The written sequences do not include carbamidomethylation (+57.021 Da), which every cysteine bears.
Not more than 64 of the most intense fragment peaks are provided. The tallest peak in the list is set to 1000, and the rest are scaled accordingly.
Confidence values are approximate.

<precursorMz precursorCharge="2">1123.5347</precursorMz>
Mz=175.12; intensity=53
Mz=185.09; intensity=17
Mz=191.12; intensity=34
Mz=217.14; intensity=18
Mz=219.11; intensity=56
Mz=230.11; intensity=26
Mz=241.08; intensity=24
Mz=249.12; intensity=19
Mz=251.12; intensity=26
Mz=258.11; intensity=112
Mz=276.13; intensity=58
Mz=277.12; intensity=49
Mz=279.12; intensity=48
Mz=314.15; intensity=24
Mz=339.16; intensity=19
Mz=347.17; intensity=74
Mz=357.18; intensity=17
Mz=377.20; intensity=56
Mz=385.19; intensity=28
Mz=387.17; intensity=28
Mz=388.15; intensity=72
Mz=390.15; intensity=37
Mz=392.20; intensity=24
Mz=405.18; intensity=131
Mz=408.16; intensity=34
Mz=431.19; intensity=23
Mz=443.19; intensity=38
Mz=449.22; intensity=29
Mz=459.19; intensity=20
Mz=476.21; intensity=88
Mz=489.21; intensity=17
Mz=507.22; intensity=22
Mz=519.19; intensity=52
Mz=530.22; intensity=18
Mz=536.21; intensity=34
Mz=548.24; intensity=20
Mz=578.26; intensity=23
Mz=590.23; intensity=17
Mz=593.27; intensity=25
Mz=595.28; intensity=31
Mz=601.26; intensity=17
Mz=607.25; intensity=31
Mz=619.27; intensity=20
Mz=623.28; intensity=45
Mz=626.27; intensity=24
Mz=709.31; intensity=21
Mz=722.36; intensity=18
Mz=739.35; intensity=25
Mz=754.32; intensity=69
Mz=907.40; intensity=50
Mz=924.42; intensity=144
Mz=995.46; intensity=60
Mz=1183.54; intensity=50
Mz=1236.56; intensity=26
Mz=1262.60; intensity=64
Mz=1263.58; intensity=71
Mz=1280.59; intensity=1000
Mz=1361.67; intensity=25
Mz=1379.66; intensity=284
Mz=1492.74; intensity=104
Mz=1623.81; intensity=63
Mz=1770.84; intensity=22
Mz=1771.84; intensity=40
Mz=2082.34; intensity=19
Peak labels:
| m/z | ion |
|---|---|
| 175.12 | y1 |
| 185.09 | internal-PS |
| 191.12 | a2 |
| 219.11 | b2 |
| 230.11 | internal-QE-CO |
| 249.12 | internal-EF-CO |
| 251.12 | internal-FM-CO |
| 258.11 | internal-QE |
| 276.13 | internal-FQ |
| 277.12 | internal-EF |
| 279.12 | internal-FM |
| 347.17 | b3 |
| 357.18 | internal-PSTA |
| 377.20 | y3 |
| 387.17 | internal-FQE-H2O |
| 390.15 | internal-EFM-H2O |
| 392.20 | internal-FMI |
| 405.18 | internal-FQE |
| 408.16 | internal-EFM |
| 459.19 | b4-NH3 |
| 476.21 | b4 |
| 489.21 | y4-NH3 |
| 548.24 | internal-PSFSE |
| 593.27 | y5 |
| 595.28 | a5 |
| 619.27 | internal-PSFSEA |
| 623.28 | b5 |
| 754.32 | b6 |
| 907.40 | y8-NH3 |
| 924.42 | y8 |
| 995.46 | y9 |
| 1183.54 | y11 |
| 1263.58 | y12-NH3 |
| 1280.59 | y12 |
| 1379.66 | y13 |
| 1492.74 | y14 |
| 1770.84 | y16 |
| 1771.84 | y16 iso1 |
Peptide: AFQEFMIVPSTAPSFSEAMR
ID confidence: secure
Other contenders: -
PTMs: none; Molecular formula: C101H152N24O30S2; Calculated mass: 2245.0548 Da; Precursor mass error: +0.0 ppm; Share of listed intensity explained: 80%; Cleavages seen: 13 of 19; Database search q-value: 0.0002; From protein: Enolase (MMYC01_204193, A0A175W3F4); Position in protein: 165-184; Species: Madurella mycetomatis; Observed mass: 2245.055 Da

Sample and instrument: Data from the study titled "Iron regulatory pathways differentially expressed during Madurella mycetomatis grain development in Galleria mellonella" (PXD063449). The sample was taken from Madurella mycetomatis. Madurella mycetomatis grain formation was studied in a Galleria mellonella larval infection model by transcriptomics. Digestion enzyme: trypsin. Fragmentation was carried out by HCD, with Q Exactive as the instrument.